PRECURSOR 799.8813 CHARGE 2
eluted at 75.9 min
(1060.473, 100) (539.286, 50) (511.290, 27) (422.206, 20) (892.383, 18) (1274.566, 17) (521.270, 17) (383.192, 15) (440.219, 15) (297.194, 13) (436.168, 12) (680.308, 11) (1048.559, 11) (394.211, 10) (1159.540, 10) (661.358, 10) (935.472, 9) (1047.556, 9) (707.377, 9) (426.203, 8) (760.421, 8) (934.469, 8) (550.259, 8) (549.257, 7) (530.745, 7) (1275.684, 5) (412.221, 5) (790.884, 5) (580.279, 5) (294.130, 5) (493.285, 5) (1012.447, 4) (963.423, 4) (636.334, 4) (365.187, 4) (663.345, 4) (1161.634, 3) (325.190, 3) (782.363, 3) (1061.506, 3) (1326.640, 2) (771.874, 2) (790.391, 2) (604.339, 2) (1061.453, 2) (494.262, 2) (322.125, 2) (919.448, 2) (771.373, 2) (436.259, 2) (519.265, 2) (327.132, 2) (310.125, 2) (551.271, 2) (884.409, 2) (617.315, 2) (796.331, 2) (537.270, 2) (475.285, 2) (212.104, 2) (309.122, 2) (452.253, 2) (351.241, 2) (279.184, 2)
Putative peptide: GPGIDVPAPDMSTGER (prob. 0.99)
Molecular formula: C66H107N19O25S | Monoisotopic mass: 1597.7406 Da | Mass error: +4.6 ppm | Intensity explained: 69% | Backbone bonds with an ion: 9 of 15 | Taxon: Homo sapiens | Residues whose order the peaks leave open: P2-G3, P9-D10, S12-R16
Fragment assignments: b3 at 212.104, a4 at 297.194, b4 at 325.190, internal-PGID at 383.192, a5 at 412.221, b5-18 at 422.206, b5 at 440.219, a6 at 511.290, b6-18 at 521.270, y10^2+ at 530.745, b6 at 539.286, y5 at 549.257, y11^2+ at 580.279, b7 at 636.334, y6 at 680.308, b8 at 707.377, y15^2+ at 771.373, y15^2+ isotope at 771.874, prec-18^2+ at 790.884, y8 at 892.383, b10 at 919.448, y9 at 963.423, y10 at 1060.473, y11 at 1159.540, y12 at 1274.566

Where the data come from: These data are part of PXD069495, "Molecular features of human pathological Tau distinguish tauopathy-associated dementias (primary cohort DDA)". Organism of origin: Homo sapiens. Sample details: material: cerebral cortex; clinical group: chronic traumatic encephalopathy; extract: sarkosyl-insoluble fraction. Proteins were subjected to digestion with trypsin. Measured on timsTOF Pro.